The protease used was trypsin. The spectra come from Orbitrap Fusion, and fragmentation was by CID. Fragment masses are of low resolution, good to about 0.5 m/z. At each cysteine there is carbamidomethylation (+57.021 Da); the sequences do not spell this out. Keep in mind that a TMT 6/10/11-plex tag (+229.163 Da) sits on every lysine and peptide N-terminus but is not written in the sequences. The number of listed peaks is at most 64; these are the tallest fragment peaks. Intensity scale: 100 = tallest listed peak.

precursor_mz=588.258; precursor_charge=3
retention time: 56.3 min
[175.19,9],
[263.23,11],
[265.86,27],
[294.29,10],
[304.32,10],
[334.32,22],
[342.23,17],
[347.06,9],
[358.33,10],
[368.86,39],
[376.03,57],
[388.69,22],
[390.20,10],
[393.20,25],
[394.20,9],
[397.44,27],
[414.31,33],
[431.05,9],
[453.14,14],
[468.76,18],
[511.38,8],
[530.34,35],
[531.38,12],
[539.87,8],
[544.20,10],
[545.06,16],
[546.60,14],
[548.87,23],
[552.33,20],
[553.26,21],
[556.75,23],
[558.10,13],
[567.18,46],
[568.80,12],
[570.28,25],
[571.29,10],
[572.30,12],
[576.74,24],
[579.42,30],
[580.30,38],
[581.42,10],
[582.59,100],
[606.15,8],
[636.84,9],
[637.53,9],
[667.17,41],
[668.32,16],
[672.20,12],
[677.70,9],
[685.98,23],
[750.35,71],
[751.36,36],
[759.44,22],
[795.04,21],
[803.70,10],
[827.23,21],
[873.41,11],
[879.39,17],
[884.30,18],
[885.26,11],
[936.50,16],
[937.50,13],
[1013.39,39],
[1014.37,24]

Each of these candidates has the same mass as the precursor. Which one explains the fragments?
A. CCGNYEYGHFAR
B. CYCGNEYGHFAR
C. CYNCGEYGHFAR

Choice C, CYNCGEYGHFAR. The b and y ions that match come to 14 for A, 16 for B and 21 for C.

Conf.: 0.99
Interpreted peaks:
m/z 175.19: y1
m/z 265.86: y4(2+)
m/z 376.03: y6(2+)
m/z 390.20: b1
m/z 393.20: y3
m/z 394.20: y3 13C
m/z 414.31: b4(2+)
m/z 468.76: y8(2+)
m/z 530.34: y4
m/z 531.38: y4 13C
m/z 548.87: y9(2+)
m/z 553.26: b2
m/z 570.28: y5-NH3
m/z 571.29: y5-NH3 13C
m/z 582.59: precursor-H2O(3+)
m/z 667.17: b3
m/z 668.32: b3 13C
m/z 685.98: b9(2+)
m/z 750.35: y6
m/z 751.36: y6 13C
m/z 759.44: b10(2+)
m/z 795.04: b11(2+)
m/z 827.23: b4
m/z 879.39: y7
m/z 884.30: b5
m/z 885.26: b5 13C
m/z 936.50: y8
m/z 1013.39: b6
m/z 1014.37: b6 13C